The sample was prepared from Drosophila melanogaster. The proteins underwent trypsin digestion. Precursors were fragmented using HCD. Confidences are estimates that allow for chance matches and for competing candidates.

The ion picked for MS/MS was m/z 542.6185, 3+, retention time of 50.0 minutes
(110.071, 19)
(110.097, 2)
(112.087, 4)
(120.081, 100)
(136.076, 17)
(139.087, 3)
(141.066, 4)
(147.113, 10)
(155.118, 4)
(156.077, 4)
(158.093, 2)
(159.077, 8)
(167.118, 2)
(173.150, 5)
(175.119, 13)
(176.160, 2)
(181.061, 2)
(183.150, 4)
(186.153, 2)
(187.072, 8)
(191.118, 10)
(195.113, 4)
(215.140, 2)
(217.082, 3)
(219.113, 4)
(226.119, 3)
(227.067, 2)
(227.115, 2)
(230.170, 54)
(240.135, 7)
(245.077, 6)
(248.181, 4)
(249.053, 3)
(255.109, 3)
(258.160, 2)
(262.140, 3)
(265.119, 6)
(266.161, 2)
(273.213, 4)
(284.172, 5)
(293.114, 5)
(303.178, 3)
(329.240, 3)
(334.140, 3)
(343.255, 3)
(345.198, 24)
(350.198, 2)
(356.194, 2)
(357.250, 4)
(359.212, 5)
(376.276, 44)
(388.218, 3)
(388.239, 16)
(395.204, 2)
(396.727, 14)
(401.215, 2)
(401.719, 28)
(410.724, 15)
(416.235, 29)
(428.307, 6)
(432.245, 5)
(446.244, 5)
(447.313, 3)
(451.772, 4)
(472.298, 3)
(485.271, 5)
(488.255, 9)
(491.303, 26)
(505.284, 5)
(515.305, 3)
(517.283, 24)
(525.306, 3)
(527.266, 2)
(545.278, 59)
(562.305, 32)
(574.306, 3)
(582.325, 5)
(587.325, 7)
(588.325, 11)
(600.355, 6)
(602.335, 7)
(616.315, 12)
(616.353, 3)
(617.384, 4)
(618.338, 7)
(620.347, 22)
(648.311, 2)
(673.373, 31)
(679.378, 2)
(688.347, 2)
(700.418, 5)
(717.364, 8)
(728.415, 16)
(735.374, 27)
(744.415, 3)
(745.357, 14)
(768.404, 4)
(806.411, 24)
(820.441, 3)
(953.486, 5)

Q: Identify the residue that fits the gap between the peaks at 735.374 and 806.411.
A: The interval measures 71.037 and matches alanine (A), residue mass 71.037.

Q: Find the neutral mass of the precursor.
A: Neutral mass = 3 × (m/z − 1.00728) = 1624.834 Da.

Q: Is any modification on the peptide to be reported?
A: Yes, modified as follows: a TMT 6/10/11-plex tag on K4 and a TMT 6/10/11-plex tag on K10.

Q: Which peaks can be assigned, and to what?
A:
- y_1 +K(+229.16), 376.276
- y_2 +D, 491.303
- y_3 +E, 620.347
- y_4 +D, 735.374
- y_5 +A, 806.411
- y_6 +F, 953.486
- b_2 +DA, 187.072
- b_4 +EK(+229.16), 673.373
- b_5 +F, 820.441
- b_5^2+, 410.724
- b_6^2+ +A, 446.244
- y_3-H2O, 602.335
- y_4-H2O, 717.364
- b_5-H2O^2+, 401.719
- a_2, 159.077
- FAD internal, 334.140
- imm F, 120.081
- tag ion, 230.170

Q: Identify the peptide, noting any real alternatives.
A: DAEK(+229.16)FADEDK(+229.16)
Reliability: confident, 99%
Other candidates: none found

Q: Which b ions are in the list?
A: b2, b4, b5 and b6.

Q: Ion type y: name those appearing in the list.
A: y1, y2, y3, y4, y5 and y6.

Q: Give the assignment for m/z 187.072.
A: m/z 187.072, ion b_2, the first 2 residues (DA), charge 1+.

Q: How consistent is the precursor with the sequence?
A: Error -0.8 ppm vs. calculated m/z 542.6189.